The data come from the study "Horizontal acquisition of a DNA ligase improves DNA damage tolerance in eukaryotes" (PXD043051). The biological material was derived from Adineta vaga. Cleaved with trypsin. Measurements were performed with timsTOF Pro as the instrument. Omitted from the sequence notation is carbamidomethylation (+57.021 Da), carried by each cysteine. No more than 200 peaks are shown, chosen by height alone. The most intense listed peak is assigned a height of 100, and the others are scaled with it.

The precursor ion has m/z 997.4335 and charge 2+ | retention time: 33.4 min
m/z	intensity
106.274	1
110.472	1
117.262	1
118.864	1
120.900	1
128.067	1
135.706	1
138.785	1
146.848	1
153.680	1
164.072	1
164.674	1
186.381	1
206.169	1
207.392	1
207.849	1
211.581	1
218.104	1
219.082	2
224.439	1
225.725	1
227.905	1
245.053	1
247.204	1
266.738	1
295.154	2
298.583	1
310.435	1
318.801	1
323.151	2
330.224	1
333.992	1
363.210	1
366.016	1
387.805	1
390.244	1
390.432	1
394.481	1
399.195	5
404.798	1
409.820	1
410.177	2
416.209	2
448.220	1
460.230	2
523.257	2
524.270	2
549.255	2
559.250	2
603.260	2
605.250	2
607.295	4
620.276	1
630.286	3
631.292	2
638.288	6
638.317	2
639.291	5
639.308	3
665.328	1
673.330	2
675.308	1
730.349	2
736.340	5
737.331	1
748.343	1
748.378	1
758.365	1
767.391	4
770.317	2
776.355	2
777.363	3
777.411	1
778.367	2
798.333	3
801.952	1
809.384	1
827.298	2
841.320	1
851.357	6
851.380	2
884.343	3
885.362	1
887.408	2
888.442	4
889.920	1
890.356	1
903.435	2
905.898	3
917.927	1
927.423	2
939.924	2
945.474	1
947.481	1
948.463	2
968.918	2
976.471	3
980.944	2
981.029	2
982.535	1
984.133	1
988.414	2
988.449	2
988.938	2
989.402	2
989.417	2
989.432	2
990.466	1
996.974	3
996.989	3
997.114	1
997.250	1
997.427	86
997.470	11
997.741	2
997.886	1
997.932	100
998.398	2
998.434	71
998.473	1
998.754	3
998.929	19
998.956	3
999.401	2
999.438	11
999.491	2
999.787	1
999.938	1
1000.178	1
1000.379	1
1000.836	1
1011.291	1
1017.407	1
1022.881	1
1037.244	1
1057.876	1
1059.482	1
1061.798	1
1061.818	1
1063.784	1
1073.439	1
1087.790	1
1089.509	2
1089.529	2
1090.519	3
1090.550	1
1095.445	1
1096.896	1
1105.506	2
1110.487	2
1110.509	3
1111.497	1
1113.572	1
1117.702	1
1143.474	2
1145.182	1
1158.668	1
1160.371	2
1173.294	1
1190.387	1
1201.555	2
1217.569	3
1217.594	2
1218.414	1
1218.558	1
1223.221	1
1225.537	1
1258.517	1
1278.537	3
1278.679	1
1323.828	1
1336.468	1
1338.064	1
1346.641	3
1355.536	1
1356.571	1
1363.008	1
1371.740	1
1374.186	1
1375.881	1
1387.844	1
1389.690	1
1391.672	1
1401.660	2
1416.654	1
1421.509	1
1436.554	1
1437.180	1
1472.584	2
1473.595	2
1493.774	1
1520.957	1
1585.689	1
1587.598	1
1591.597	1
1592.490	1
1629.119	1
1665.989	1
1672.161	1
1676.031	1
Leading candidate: GAGHSLDMDMKDEGFNNR
Chance of being right: 99%
PTMs: none | Chemical formula: C80H124N26O30S2 | Share of listed intensity explained: 25% | Bond coverage: 10 of 17 | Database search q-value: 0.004 | Residues the ladder does not order: A2-H4, M10-K11, G14-R18
Annotation:
* 323.15 = b(4)
* 410.18 = b(5)
* 523.26 = b(6)
* 607.30 = y(5)
* 620.28 = b(7)-H2O
* 638.29 = b(7)
* 639.29 = b(7) M+1
* 736.34 = y(6)
* 851.36 = y(7)
* 884.34 = b(9)
* 968.92 = y(17)(2+)
* 988.41 = p-H2O(2+)
* 997.43 = p(2+)
* 1110.51 = y(9)
* 1143.47 = b(11)
* 1225.54 = y(10)
* 1258.52 = b(12)
* 1356.57 = y(11)